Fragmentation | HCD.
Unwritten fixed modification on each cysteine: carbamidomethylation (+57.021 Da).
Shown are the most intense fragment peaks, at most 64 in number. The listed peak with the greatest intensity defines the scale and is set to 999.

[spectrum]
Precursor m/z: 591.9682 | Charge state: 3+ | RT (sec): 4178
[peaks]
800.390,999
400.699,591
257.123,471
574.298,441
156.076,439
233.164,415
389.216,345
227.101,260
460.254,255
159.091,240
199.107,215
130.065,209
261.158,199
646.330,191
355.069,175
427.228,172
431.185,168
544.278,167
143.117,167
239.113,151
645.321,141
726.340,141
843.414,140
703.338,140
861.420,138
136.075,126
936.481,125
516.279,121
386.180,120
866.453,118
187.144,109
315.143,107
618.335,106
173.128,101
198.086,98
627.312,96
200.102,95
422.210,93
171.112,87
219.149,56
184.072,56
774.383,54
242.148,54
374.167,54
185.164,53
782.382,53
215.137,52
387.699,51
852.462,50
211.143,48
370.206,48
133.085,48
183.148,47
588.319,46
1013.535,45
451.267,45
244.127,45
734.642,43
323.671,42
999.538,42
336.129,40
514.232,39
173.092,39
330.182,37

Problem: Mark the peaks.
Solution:
y1: 156.076
y2: 257.123
y3: 370.206
y4: 427.228
y5: 574.298
y6: 703.338
y7: 800.390
y7 2+: 400.699
b2: 261.158
b3: 389.216
b4: 460.254
b5: 646.330
b6: 774.383
b7: 861.420
y2-H2O: 239.113
y7-H2O: 782.382
b7-H2O: 843.414
a2: 233.164
a5: 618.335
int(GI-CO): 143.117
int(GI): 171.112
int(LP-CO): 183.148
int(IT-CO): 187.144
int(PE-CO): 199.107
int(QA): 200.102
int(LP): 211.143
int(IT): 215.137
int(PE): 227.101
int(IQ): 242.148
int(WQ): 315.143
int(PEF): 374.167
int(QAW): 386.180
int(PEFGI): 544.278
int(PEFGIT): 645.321
imm(W): 159.091

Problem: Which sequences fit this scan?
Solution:
  FIQAWQSLPEFGITH - firm, 99%

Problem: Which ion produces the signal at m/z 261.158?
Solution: It is b2 at m/z 261.158: the first 2 residues (FI), charge 1+.

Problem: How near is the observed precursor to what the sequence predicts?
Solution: From the calculated m/z, 591.9701, an error of -3.3 ppm follows.

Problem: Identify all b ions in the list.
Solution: b2, b3, b4, b5, b6 and b7.